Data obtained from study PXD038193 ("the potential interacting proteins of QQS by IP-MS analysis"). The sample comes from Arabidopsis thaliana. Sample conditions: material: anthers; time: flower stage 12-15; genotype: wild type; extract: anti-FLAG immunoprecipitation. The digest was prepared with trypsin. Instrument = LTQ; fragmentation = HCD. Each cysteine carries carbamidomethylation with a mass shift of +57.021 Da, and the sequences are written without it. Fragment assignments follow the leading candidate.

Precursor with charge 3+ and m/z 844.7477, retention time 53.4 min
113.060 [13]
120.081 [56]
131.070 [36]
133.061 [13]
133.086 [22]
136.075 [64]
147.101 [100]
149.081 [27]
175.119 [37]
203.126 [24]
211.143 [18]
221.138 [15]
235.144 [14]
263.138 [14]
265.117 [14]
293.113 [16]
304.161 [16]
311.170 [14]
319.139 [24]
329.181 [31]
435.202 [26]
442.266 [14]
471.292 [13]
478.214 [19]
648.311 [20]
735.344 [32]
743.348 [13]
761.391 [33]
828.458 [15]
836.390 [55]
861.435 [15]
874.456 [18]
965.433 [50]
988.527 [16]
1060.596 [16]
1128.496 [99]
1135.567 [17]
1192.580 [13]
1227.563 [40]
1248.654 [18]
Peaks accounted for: y1 +R 175.12; y2 +E 304.16; y3 +M 435.20; y5 +NV 648.31; y6 +S 735.34; y7 +T 836.39; y8 +E 965.43; y9 +Y 1128.50; y10 +V 1227.56; b9 874.46; b12 +FGN 1192.58; b8-H2O 743.35; int VY-CO 235.14; int VY 263.14; int YE-CO 265.12; int YE 293.11; int FGN 319.14; F immonium 120.08; Y immonium 136.08
Interpretation: VSSTETGVIFGNIVYETSNVMER
ID confidence: firm
Other contenders: n/a
Modified residues: none
Explained intensity: 56%
Bond coverage: 11 of 22
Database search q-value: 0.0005
Likely co-fragmented peptide: SAIGILM[Oxidation]NLGLIDESK/2 at m/z 845.46, with b4 329.18; b5 442.27; y4 478.21; y9 988.53; y10 1135.57; y11 1248.65